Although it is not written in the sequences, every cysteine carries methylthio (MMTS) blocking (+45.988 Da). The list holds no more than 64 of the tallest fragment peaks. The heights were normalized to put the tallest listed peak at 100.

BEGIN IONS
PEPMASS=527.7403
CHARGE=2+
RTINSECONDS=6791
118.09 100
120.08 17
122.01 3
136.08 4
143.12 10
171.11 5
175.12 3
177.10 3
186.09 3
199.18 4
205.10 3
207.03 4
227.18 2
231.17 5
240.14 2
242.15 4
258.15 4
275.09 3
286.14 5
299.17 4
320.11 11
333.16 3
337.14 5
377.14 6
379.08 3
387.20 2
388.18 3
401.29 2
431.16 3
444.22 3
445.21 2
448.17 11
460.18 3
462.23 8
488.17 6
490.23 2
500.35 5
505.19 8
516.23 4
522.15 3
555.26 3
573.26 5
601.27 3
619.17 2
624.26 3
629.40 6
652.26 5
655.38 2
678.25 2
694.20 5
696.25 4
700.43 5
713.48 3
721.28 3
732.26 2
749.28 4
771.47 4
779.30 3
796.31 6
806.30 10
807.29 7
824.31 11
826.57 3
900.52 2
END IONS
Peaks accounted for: 118.09 -> y1, 231.17 -> y2, 207.03 -> b2, 320.11 -> b3, 448.17 -> b4, 505.19 -> b5, 652.26 -> b6, 824.31 -> b8, 488.17 -> b5-NH3, 749.28 -> b7-H2O, 806.30 -> b8-H2O, 807.29 -> b8-NH3, 122.01 -> a1, 624.26 -> a6, 143.12 -> int GL-CO, 171.11 -> int GL, 177.10 -> int GF-CO, 186.09 -> int QG, 205.10 -> int GF, 242.15 -> int LQ, 286.14 -> int DGI, 299.17 -> int GLQ, 333.16 -> int QGF, 120.08 -> imm(F)
Hits:
  CGLQGFDGIV, probability 99%
Modifications: only the fixed ones
Elemental formula: C45H71N11O14S2
Matched intensity: 63%

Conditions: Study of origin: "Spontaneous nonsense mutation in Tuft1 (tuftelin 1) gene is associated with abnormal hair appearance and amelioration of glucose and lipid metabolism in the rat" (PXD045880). This sample is of Rattus norvegicus origin. Enzyme: trypsin. These are HCD spectra acquired on Orbitrap Exploris 480.